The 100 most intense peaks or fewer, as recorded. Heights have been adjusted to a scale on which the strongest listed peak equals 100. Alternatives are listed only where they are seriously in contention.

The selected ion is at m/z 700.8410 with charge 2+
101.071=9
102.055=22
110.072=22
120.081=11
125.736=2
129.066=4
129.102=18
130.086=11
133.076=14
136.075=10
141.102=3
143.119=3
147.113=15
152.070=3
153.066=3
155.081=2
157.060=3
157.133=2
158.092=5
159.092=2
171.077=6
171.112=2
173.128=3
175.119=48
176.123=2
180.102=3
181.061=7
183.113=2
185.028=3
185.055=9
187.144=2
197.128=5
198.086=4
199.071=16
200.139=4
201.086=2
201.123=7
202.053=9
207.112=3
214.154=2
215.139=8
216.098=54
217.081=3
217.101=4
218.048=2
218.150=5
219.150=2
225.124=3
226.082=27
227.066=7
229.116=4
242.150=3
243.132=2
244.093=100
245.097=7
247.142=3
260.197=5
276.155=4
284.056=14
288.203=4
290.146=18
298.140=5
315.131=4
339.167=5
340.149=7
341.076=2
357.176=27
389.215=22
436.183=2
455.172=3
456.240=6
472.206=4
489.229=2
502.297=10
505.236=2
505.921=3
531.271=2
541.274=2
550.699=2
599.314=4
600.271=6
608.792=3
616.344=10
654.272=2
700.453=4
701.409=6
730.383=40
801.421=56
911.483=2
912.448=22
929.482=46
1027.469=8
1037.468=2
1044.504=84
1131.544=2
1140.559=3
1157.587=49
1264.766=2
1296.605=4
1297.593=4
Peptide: NELDQANNLVDR (secure, 99%)
Chemical formula: C56H93N19O23
Theoretical neutral mass: 1399.6692 Da
Share of listed intensity explained: 71%
Bonds covered: 10 of 11
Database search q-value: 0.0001
Species: Danio rerio
Measured neutral mass: 1399.667 Da
Stretches of unproven order: N1-E2
Assignments:
Q immonium	101.071
E immonium	102.055
y1-NH3	158.092
y1	175.119
y1 M+1	176.123
internal LD-CO	201.123
internal EL-CO	215.139
a2	216.098
a2 M+1	217.101
internal EL-H2O	225.124
b2-H2O	226.082
b2-NH3	227.066
internal LD	229.116
internal EL	243.132
b2	244.093
b2 M+1	245.097
y2	290.146
internal DQA	315.131
b3-H2O	339.167
b3-NH3	340.149
b3	357.176
y3	389.215
b4-NH3	455.172
y8-H2O^2+	456.240
b4	472.206
y4	502.297
y5-NH3	599.314
b5	600.271
y5	616.344
b6-NH3	654.272
y6	730.383
y7	801.421
y8-NH3	912.448
y8	929.482
y9-NH3	1027.469
y9	1044.504
y10-NH3	1140.559
y10	1157.587

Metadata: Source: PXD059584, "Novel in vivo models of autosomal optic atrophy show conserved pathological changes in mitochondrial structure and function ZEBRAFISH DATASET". The sample was sourced from Danio rerio. Experimental condition: material: larval heads. Proteins were digested with trypsin. MS used: Q Exactive. Fragments with a clear isotope pattern were recalculated as singly charged ions.